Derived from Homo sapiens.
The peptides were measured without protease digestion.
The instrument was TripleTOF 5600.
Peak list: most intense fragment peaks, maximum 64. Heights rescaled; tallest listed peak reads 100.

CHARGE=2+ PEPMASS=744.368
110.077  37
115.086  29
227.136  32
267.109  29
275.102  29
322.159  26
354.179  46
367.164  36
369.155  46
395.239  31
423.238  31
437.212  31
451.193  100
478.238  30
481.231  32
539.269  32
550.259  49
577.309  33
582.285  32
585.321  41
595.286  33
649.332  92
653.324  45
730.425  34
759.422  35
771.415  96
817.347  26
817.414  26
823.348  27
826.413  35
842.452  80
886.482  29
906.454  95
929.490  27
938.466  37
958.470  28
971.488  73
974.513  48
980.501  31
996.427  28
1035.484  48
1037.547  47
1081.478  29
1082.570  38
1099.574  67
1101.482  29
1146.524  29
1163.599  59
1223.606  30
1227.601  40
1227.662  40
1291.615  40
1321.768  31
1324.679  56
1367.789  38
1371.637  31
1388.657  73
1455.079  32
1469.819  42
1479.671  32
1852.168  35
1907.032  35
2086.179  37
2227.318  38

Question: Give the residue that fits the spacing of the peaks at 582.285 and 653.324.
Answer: Here the gap is 71.039, a match for alanine (A) with its residue mass of 71.037.

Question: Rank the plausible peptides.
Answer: VPQQEAWVVERM(ox), 99%

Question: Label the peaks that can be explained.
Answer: 322.159 y(2); 451.193 y(3); 550.259 y(4); 649.332 y(5); 906.454 y(7); 1035.484 y(8); 1291.615 y(10); 1388.657 y(11); 582.285 b(5); 653.324 b(6); 938.466 b(8); 1037.547 b(9); 771.415 y(6)-CH4SO; 817.414 y(6)-H2O; 842.452 y(7)-CH4SO; 971.488 y(8)-CH4SO; 1146.524 y(9)-NH3; 1227.601 y(10)-CH4SO; 1371.637 y(11)-NH3; 354.179 internal-PQQ

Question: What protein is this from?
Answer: Stomatin-like protein 2, mitochondrial (STOML2, Q9UJZ1), residues 41 to 52.

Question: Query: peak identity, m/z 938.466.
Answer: The peak at m/z 938.466 is the ion b(8), which here means the first 8 residues (VPQQEAWV), charge 1+.

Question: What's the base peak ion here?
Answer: What appears at m/z 451.193 is y(3), namely the last 3 residues (ERM), charge 1+.